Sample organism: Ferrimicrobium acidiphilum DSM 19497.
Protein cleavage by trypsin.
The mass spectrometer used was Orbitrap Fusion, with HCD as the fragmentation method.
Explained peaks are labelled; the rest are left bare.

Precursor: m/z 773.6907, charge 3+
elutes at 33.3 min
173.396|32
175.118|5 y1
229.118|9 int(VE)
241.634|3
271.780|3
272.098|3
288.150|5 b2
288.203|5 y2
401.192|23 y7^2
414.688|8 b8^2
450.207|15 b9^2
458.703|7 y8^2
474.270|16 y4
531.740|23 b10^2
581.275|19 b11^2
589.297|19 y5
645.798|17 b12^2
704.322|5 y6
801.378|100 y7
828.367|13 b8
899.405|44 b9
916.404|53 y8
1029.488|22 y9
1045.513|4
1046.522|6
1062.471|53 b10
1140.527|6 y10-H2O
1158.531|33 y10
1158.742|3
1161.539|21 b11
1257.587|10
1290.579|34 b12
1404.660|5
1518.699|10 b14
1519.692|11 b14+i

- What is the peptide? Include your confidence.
  - RMPGAADEAYVEIDPDN[Deamidated]GEIR (firm, 99%)